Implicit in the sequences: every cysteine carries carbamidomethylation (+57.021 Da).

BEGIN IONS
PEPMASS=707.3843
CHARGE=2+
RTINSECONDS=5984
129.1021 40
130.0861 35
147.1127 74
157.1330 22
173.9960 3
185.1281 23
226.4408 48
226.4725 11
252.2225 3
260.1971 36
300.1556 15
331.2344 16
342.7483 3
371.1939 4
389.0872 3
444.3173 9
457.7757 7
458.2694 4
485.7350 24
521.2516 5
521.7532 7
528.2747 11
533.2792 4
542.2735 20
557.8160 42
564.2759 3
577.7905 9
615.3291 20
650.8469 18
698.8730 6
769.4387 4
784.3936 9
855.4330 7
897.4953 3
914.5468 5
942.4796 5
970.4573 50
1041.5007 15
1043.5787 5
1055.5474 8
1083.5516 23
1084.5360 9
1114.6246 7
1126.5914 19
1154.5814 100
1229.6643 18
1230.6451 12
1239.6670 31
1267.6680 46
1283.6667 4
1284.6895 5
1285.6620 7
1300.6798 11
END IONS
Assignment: IADAEQRGELAIK
ID confidence: 0.80
Runners-up: IADAEQRGELALK (prob. 0.05)
Fragment annotation for the leading candidate:
* 1154.58 = b11
* 147.11 = y1
* 970.46 = b9
* 1267.67 = b12
* 557.82 = y10++
* 129.10 = y1-H2O
* 260.20 = y2
* 130.09 = y1-NH3
* 1239.67 = a12
* 485.74 = b9++
* 1083.55 = b10
* 185.13 = b2
* 157.13 = a2
* 542.27 = b10++
* 615.33 = y11++
* 1126.59 = a11
* 1229.66 = y11
* 650.85 = y12++
* 331.23 = y3
* 300.16 = b3
* 1300.68 = y12
* 577.79 = b11++
* 784.39 = b7
* 444.32 = y4
* 1055.55 = a10
* 1114.62 = y10
* 457.78 = y8++
* 698.87 = parent-NH3++
* 914.55 = y8
* 1043.58 = y9
* 1283.67 = y12-NH3
* 371.19 = b4
* 533.28 = b10-H2O++

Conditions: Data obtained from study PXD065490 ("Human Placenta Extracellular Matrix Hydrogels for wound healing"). The sample was sourced from Homo sapiens. Conditions of this sample: material: decellularized placental extracellular matrix. Peptides were generated by digestion with trypsin. Instrument: Orbitrap Exploris 480.